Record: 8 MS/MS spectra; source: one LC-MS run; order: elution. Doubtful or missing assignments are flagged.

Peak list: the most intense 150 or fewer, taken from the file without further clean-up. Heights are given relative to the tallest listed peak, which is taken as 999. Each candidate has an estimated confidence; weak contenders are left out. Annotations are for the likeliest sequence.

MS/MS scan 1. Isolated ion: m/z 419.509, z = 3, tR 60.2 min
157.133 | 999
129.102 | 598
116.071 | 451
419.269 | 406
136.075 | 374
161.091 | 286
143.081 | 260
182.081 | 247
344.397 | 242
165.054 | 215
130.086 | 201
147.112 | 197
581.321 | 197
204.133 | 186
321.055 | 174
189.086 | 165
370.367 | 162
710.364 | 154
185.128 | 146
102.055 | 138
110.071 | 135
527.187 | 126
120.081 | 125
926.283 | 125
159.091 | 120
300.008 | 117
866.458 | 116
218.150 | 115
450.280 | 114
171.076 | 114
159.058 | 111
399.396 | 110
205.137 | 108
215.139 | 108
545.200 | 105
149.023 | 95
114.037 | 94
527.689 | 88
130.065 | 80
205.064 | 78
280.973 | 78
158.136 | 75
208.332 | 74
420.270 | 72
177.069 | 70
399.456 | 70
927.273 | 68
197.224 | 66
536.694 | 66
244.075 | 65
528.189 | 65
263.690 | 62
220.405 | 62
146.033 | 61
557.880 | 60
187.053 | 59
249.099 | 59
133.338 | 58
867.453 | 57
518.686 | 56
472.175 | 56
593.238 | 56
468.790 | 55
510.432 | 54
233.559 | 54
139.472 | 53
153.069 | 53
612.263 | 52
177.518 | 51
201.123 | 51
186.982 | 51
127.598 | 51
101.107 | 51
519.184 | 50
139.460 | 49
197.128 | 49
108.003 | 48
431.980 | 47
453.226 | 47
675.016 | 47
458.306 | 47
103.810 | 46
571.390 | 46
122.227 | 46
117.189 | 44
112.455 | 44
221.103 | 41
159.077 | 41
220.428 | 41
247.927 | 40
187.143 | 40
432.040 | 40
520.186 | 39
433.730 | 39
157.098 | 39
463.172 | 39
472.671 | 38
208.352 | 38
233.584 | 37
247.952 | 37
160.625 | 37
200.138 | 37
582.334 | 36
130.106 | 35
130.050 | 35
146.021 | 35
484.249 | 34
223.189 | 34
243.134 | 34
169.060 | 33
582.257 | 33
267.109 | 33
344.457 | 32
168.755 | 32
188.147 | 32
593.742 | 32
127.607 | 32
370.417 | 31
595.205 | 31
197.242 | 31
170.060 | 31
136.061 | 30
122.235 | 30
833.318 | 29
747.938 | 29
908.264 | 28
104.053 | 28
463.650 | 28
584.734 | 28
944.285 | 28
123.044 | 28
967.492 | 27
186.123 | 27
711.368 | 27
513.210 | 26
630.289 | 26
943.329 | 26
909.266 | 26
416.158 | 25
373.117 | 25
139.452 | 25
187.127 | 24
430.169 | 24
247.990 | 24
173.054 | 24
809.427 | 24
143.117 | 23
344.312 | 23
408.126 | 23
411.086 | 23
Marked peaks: y1 (147.112) | y2 (218.150) | y8++ (472.175) | y9++ (536.694) | y10++ (593.238) | b2 (185.128) | y1-H2O (129.102) | y1-NH3 (130.086) | y2-H2O (200.138) | y2-NH3 (201.123) | y8-H2O++ (463.172) | a2 (157.133) | imm(K) (101.107) | imm(E) (102.055) | imm(W) (159.091) | a2 M+1 (158.136) | y10++ M+1 (593.742)
Sequence: ALEGDAEWEAK, carrying a calcium ion in place of two protons (+37.947 Da) at an undetermined site (fair)

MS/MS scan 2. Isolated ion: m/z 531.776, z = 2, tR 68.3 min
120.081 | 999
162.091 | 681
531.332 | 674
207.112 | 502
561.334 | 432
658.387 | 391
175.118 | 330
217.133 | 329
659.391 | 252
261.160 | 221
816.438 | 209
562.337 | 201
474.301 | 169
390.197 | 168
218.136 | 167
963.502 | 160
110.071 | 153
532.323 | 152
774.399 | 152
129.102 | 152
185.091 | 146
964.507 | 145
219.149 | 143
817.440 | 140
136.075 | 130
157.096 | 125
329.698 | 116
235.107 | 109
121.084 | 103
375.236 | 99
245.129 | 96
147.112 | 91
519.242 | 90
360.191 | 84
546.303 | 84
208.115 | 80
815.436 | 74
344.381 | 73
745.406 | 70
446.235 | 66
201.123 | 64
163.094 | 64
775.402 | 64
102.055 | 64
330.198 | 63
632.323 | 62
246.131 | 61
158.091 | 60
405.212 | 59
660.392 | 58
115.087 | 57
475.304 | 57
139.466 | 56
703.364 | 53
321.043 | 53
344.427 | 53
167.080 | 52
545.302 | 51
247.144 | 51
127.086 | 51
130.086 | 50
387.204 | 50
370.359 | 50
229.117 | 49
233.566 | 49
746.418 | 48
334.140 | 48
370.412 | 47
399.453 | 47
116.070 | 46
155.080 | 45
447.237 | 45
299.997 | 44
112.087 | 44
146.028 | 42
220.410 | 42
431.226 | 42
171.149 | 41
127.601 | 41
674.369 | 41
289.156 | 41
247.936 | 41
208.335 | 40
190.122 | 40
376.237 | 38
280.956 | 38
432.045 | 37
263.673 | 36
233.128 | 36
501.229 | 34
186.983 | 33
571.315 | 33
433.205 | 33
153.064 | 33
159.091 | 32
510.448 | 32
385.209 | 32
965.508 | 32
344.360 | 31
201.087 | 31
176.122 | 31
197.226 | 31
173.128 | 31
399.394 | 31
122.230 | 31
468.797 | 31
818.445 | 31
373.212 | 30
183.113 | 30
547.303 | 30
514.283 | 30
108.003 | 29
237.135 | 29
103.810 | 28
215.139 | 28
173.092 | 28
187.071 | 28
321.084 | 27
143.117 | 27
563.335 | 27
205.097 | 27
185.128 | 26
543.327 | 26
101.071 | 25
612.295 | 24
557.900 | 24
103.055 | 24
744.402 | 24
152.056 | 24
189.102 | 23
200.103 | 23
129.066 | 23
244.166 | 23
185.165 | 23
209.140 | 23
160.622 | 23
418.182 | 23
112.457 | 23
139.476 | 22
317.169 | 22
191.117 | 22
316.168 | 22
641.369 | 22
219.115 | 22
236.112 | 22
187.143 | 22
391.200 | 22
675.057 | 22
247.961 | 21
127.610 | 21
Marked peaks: y1 (147.112) | y4 (390.197) | y5 (519.242) | y6 (632.323) | y7 (703.364) | y8 (774.399) | b2 (289.156) | b3 (360.191) | b4 (431.226) | b7 (744.402) | y1-H2O (129.102) | y1-NH3 (130.086) | y5-H2O (501.229) | a2 (261.160) | imm(E) (102.055) | imm(Y) (136.075) | y4 M+1 (391.200) | y8 M+1 (775.402)
Sequence: (+26)-VYAAIEAGDK (tentative)

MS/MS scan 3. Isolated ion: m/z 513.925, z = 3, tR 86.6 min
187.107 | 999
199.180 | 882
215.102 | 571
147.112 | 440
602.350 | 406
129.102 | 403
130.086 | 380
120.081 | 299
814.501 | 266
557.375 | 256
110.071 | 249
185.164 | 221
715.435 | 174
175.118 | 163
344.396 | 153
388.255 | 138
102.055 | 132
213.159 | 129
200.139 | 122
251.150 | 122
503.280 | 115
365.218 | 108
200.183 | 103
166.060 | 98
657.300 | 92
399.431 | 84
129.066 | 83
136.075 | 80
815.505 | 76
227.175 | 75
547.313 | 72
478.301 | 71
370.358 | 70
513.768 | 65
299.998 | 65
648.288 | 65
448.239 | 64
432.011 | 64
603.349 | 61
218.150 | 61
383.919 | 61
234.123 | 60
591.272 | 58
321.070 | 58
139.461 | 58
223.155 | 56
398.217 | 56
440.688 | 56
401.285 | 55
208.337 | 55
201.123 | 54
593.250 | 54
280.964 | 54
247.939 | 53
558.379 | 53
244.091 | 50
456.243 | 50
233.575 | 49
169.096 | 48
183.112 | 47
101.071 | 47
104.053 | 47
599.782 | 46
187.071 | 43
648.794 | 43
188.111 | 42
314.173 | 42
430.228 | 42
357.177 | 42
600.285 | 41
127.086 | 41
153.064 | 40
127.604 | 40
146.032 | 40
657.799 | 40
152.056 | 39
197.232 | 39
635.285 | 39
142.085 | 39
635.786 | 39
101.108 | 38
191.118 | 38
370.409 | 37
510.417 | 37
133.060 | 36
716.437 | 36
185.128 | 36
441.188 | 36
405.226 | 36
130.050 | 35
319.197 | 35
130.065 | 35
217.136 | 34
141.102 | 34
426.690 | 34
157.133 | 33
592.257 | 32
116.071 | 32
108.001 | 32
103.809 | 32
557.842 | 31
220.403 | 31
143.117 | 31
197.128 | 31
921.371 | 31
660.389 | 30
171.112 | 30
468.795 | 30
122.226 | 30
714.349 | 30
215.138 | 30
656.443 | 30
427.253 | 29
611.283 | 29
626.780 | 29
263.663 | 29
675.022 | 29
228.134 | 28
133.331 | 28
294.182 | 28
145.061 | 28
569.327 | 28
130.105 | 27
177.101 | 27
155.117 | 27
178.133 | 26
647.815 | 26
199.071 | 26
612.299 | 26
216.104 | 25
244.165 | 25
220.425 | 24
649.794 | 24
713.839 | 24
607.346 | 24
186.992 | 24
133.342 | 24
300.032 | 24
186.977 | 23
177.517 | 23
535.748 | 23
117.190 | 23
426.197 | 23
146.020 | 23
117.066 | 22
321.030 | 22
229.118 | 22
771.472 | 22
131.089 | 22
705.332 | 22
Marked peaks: y1 (147.112) | y2 (218.150) | y3 (319.197) | y4 (448.239) | y5 (547.313) | y6 (660.389) | y10++ (535.748) | y11++ (599.782) | y12++ (657.300) | y13++ (713.839) | b2 (227.175) | y1-H2O (129.102) | y1-NH3 (130.086) | y2-H2O (200.139) | y2-NH3 (201.123) | y4-H2O (430.228) | y11-NH3++ (591.272) | y12-H2O++ (648.288) | y13-NH3++ (705.332) | a2 (199.180) | int. IDQ (357.177) | imm(Q) (101.071) | imm(K) (101.108) | imm(E) (102.055) | y1-NH3 M+1 (131.089) | a2 M+1 (200.183) | y11++ M+1 (600.285) | y12-H2O++ M+1 (648.794) | y12++ M+1 (657.799)
Sequence: LIDQATAEIVETAK with a calcium ion in place of two protons (+37.947 Da) (unlocalised) (good)

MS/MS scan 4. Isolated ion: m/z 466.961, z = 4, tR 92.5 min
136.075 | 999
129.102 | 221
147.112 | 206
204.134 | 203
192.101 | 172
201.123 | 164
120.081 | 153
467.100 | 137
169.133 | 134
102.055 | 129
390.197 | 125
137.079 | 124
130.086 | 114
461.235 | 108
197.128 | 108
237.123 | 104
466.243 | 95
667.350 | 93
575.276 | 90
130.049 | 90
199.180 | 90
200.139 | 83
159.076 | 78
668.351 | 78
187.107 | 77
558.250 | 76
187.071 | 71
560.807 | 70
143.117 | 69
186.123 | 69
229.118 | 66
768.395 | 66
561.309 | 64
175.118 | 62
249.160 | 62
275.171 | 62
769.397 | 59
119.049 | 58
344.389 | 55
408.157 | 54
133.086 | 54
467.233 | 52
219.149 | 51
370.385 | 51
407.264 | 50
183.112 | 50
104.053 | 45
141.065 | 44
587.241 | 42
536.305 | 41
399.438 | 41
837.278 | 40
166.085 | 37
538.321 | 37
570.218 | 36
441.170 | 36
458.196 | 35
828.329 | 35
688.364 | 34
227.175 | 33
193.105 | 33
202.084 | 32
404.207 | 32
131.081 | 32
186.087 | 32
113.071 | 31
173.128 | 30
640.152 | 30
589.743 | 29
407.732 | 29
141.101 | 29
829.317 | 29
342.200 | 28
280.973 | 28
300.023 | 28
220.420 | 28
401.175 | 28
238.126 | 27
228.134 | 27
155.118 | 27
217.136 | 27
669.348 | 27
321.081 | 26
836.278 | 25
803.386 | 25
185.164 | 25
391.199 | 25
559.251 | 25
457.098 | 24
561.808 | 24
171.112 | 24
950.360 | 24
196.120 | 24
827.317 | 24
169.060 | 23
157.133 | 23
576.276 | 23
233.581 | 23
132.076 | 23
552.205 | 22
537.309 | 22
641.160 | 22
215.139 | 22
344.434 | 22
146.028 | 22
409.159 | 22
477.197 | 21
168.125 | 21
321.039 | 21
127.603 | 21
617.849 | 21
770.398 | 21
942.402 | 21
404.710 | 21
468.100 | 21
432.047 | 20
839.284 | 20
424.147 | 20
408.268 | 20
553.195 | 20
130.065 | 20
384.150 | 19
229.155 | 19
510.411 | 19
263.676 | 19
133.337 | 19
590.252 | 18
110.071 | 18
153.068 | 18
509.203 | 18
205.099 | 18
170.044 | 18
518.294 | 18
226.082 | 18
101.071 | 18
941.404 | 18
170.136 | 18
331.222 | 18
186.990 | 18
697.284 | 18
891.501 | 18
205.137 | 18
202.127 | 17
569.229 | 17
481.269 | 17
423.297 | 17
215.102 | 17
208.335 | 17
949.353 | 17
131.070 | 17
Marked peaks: y1 (147.112) | y2 (204.134) | y3 (275.171) | y4 (390.197) | y5 (461.235) | y6 (575.276) | y7 (688.364) | y8 (803.386) | b2 (159.076) | b4 (401.175) | b5 (458.196) | b6 (640.152) | b8 (836.278) | b9 (949.353) | y1-H2O (129.102) | y1-NH3 (130.086) | y2-H2O (186.123) | y2-NH3 (187.107) | y6-NH3 (558.250) | b2-H2O (141.065) | b4-NH3 (384.150) | b5-NH3 (441.170) | a2 (131.081) | int. ILD (342.200) | int. PVIL (423.297) | int. PVILD (538.321) | imm(Q) (101.071) | y2 M+1 (205.137) | y4 M+1 (391.199) | y6-NH3 M+1 (559.251) | y6 M+1 (576.276) | b6 M+1 (641.160)
Sequence: ASNQGEPVILDINADAGK, carrying an iron(III) ion in place of three protons (+52.911 Da) at an undetermined site (good)

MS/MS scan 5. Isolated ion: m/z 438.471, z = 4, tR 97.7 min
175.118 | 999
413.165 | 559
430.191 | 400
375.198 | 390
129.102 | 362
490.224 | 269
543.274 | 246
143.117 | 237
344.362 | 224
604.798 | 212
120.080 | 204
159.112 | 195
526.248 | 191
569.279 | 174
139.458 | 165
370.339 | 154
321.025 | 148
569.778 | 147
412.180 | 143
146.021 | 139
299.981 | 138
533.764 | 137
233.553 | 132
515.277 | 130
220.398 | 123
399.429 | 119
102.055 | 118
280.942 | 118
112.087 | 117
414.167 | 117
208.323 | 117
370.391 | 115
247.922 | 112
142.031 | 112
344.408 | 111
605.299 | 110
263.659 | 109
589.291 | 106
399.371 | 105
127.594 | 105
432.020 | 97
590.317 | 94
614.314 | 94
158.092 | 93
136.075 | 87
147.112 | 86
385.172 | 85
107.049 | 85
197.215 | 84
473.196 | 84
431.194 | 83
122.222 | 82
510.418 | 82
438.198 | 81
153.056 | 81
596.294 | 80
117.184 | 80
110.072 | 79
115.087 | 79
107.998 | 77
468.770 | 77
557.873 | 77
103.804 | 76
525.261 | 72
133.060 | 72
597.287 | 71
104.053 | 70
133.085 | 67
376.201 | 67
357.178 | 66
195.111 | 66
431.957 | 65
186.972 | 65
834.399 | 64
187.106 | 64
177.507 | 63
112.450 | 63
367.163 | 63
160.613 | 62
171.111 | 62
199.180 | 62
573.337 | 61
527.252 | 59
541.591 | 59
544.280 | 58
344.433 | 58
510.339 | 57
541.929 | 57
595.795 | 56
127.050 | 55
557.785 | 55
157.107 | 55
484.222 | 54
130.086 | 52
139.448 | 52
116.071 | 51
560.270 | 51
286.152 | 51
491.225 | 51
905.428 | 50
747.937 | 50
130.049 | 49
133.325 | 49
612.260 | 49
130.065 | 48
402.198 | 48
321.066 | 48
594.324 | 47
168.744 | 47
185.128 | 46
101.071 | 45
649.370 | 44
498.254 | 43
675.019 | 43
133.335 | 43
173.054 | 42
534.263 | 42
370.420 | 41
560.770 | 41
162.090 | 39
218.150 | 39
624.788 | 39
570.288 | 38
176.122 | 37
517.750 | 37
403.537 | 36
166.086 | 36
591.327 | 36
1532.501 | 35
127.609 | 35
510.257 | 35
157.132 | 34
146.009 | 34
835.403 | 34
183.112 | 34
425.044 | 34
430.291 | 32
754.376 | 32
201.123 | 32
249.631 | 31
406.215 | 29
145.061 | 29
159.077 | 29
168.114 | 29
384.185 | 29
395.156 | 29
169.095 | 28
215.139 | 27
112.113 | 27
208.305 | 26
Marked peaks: none made
Sequence: unassigned

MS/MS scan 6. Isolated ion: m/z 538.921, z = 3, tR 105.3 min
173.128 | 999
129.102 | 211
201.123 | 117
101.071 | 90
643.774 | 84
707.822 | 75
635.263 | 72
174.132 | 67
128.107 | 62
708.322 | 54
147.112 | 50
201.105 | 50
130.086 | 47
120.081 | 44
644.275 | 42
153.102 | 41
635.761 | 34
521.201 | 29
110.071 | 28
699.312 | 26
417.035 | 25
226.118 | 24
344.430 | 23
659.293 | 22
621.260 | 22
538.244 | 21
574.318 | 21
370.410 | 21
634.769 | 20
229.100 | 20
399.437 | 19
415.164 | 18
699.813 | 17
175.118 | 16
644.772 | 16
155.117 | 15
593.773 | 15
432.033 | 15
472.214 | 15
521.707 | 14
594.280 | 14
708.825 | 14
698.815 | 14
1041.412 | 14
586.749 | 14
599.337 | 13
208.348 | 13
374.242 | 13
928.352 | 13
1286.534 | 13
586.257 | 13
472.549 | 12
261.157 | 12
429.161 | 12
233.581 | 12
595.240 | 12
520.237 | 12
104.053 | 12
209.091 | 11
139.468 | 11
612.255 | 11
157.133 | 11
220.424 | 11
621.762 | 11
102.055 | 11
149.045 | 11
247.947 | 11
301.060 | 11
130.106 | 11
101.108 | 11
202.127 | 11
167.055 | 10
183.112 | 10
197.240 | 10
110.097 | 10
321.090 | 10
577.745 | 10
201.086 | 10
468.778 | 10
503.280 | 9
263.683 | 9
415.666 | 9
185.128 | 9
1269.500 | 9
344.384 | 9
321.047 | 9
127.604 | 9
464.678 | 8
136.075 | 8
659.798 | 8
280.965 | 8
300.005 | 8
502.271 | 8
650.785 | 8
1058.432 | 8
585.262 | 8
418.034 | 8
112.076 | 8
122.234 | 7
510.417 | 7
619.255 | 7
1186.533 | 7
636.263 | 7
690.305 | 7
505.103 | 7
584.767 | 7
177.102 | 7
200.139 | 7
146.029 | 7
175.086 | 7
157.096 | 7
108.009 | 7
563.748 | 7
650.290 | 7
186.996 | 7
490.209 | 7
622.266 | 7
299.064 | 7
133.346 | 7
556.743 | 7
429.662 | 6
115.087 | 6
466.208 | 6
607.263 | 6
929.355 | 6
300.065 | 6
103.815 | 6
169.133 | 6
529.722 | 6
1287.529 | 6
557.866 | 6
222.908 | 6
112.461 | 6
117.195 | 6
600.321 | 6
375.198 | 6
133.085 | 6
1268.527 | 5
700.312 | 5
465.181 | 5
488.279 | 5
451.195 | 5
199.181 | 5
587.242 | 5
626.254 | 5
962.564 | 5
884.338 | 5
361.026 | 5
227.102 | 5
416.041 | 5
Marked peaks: y1 (147.112) | y2 (261.157) | y3 (374.242) | y4 (503.280) | y5 (574.318) | y9++ (520.237) | y10 (1186.533) | y10++ (593.773) | y11++ (659.293) | y12++ (707.822) | y12+++ (472.214) | b2 (201.123) | b8 (928.352) | y1-H2O (129.102) | y1-NH3 (130.086) | y10-H2O++ (584.767) | y10-NH3++ (585.262) | y11-H2O++ (650.290) | y11-NH3++ (650.785) | y12-H2O++ (698.815) | y12-NH3++ (699.312) | b2-H2O (183.112) | a2 (173.128) | int. AL-CO (157.133) | int. AL (185.128) | int. AE (201.086) | int. PM-CO (201.105) | int. PM (229.100) | int. PMFN (490.209) | imm(K) (101.108) | imm(E) (102.055) | imm(M) (104.053) | imm(F) (120.081) | y1-H2O M+1 (130.106) | a2 M+1 (174.132) | b2 M+1 (202.127) | y12+++ M+1 (472.549) | y10++ M+1 (594.280) | y11++ M+1 (659.798) | y12-NH3++ M+1 (699.813) | y12-NH3++ M+2 (700.312) | y12++ M+1 (708.322) | y12++ M+2 (708.825) | b8 M+1 (929.355)
Sequence: TVPMFNEALAELNK + a calcium ion in place of two protons (+37.947 Da) (site open) (good)

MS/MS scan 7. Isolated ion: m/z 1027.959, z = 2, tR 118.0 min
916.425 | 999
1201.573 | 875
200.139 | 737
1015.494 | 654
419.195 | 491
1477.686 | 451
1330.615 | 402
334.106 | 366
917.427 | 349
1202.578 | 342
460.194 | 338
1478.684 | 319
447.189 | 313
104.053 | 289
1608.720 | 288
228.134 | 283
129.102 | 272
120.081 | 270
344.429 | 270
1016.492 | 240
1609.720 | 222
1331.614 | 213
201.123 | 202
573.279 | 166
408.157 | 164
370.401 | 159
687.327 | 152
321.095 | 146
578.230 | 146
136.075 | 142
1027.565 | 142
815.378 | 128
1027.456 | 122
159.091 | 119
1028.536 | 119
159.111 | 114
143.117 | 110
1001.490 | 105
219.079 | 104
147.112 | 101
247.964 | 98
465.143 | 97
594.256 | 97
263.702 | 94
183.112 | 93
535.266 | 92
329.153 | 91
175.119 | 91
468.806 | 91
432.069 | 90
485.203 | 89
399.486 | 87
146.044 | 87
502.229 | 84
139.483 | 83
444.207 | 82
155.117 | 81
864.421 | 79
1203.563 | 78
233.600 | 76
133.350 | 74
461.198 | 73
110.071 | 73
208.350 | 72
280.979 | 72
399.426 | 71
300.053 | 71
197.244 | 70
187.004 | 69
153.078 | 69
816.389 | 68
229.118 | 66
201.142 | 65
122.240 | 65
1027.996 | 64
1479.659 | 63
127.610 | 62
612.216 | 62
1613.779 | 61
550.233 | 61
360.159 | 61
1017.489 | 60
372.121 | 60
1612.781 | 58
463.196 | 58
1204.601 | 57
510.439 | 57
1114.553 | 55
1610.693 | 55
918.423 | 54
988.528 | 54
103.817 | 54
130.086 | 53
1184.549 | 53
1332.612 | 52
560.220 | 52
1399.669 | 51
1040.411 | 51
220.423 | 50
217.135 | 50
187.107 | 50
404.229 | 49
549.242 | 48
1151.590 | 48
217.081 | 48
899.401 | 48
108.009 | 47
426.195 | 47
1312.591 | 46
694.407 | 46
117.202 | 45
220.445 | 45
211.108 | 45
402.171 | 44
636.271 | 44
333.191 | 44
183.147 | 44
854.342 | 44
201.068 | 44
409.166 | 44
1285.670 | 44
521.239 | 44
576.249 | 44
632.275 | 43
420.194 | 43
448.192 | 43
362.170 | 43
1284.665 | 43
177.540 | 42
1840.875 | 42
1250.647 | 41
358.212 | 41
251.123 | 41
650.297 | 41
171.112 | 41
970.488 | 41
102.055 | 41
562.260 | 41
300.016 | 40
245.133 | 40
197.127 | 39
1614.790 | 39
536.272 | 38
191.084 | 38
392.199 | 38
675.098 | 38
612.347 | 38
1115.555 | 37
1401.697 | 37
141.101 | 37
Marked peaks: y1 (175.119) | y3 (329.153) | y4 (460.194) | y5 (573.279) | y6 (687.327) | y7 (815.378) | y8 (916.425) | y9 (1015.494) | y10 (1201.573) | y11 (1330.615) | y12 (1477.686) | y13 (1608.720) | b2 (219.079) | b3 (334.106) | b4 (447.189) | b5 (578.230) | b7 (854.342) | b8 (1040.411) | y8-NH3 (899.401) | y10-NH3 (1184.549) | y11-H2O (1312.591) | b2-H2O (201.068) | b5-H2O (560.220) | a2 (191.084) | a4 (419.195) | a5 (550.233) | int. VT-H2O (183.112) | int. NI-CO (200.139) | int. VT (201.123) | int. IM-CO (217.135) | int. NI (228.134) | int. DI (229.118) | int. IM (245.133) | int. DIM (360.159) | int. IMF (392.199) | int. MFE (408.157) | int. FEW (463.196) | int. IMFE (521.239) | int. FEWV (562.260) | imm(E) (102.055) | imm(M) (104.053) | imm(F) (120.081) | imm(W) (159.091) | int. NI-CO M+1 (201.142) | b4 M+1 (448.192) | y4 M+1 (461.198) | y8 M+1 (917.427) | y8 M+2 (918.423) | y9 M+1 (1016.492) | y9 M+2 (1017.489) | y10 M+1 (1202.578) | y11 M+1 (1331.614) | y11 M+2 (1332.612) | y12 M+1 (1478.684) | y13 M+1 (1609.720)
Sequence: MSDIMFEWVTQNIMN(-nh3)GR (fair)

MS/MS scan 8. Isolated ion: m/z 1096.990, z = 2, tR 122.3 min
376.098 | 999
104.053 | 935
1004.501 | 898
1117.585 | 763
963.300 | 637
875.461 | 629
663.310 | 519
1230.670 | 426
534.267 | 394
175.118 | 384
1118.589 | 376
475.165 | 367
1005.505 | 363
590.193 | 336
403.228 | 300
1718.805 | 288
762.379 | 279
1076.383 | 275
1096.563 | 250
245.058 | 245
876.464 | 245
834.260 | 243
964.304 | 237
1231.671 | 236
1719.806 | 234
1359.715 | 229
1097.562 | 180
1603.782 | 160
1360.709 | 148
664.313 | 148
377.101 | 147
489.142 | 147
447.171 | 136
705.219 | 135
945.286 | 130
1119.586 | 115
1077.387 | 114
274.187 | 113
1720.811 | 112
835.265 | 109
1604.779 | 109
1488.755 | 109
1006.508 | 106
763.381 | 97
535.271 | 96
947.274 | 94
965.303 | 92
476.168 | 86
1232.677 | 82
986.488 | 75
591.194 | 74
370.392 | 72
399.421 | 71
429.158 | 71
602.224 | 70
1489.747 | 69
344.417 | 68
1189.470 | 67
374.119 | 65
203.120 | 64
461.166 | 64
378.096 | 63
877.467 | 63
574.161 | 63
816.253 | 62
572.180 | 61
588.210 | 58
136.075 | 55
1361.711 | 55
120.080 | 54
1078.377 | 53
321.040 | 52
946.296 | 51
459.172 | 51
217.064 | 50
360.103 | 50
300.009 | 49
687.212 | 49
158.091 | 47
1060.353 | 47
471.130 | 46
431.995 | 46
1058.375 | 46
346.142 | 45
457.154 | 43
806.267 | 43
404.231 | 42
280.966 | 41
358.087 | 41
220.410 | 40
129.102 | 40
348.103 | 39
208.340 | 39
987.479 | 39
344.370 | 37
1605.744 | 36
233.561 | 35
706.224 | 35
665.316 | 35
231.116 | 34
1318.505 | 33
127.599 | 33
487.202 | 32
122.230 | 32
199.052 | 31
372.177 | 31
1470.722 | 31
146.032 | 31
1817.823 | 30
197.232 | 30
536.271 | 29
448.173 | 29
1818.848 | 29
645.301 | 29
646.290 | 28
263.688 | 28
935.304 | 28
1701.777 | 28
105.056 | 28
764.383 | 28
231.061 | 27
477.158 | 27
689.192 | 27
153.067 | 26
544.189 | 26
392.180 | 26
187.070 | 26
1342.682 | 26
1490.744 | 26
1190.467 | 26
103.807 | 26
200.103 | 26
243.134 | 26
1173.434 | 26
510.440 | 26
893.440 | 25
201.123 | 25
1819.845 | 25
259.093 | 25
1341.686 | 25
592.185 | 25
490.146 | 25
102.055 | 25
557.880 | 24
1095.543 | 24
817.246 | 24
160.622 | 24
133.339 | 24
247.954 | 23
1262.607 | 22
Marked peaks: y1 (175.118) | y2 (274.187) | y3 (403.228) | y4 (534.267) | y5 (663.310) | y6 (762.379) | y7 (875.461) | y8 (1004.501) | y9 (1117.585) | y10 (1230.670) | y11 (1359.715) | y12 (1488.755) | y13 (1603.782) | y14 (1718.805) | b2 (245.058) | b3 (376.098) | b4 (475.165) | b5 (590.193) | b6 (705.219) | b7 (834.260) | b8 (963.300) | b9 (1076.383) | b10 (1189.470) | b11 (1318.505) | y1-NH3 (158.091) | y5-H2O (645.301) | y8-H2O (986.488) | y8-NH3 (987.479) | y11-NH3 (1342.682) | y14-NH3 (1701.777) | b3-H2O (358.087) | b4-H2O (457.154) | b5-H2O (572.180) | b6-H2O (687.212) | b7-H2O (816.253) | b8-H2O (945.286) | b9-H2O (1058.375) | a2 (217.064) | a3 (348.103) | a4 (447.171) | a7 (806.267) | a8 (935.304) | int. MV-CO (203.120) | int. DD (231.061) | int. MV (231.116) | int. EL (243.134) | int. EE (259.093) | int. DMV (346.142) | int. DDE (360.103) | int. EEL (372.177) | int. DEE (374.119) | int. VDDE (459.172) | int. DMVD (461.166) | int. DEEL (487.202) | int. DDEE (489.142) | imm(E) (102.055) | imm(M) (104.053) | imm(M) M+1 (105.056) | b3 M+1 (377.101) | y3 M+1 (404.231) | a4 M+1 (448.173) | b4 M+1 (476.168) | int. DDEE M+1 (490.146) | y4 M+1 (535.271) | y4 M+2 (536.271) | b5 M+1 (591.194) | y5 M+1 (664.313) | y5 M+2 (665.316) | b6 M+1 (706.224) | y6 M+1 (763.381) | y6 M+2 (764.383) | b7 M+1 (835.265) | y7 M+1 (876.464) | y7 M+2 (877.467) | b8-H2O M+1 (946.296) | b8 M+1 (964.304) | b8 M+2 (965.303) | y8 M+1 (1005.505) | y8 M+2 (1006.508) | b9 M+1 (1077.387) | y9 M+1 (1118.589) | y9 M+2 (1119.586) | b10 M+1 (1190.467) | y10 M+1 (1231.671) | y10 M+2 (1232.677) | y11 M+1 (1360.709) | y11 M+2 (1361.711) | y12 M+1 (1489.747) | y12 M+2 (1490.744) | y13 M+1 (1604.779) | y14 M+1 (1719.806) | y14 M+2 (1720.811)
Sequence: (+26)-CDMVDDEELLELVEMEVR (good)
Backbone bonds with an ion: 16 of 17 | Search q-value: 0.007 | Order not shown by the fragments: C1-D2

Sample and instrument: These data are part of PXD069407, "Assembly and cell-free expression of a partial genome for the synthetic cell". A multicistronic plasmid carrying several genes relevant to a synthetic cell, forming a partial minimal genome, was expressed in the recombinant PURE cell-free system. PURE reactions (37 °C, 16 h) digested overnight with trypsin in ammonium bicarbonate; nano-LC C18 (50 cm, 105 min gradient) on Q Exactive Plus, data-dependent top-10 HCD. Recorded for this sample: material: cell-free expression reaction (PURE system); time: 16 h at 37 °C; extract: tryptic digest. The proteins were cleaved with trypsin.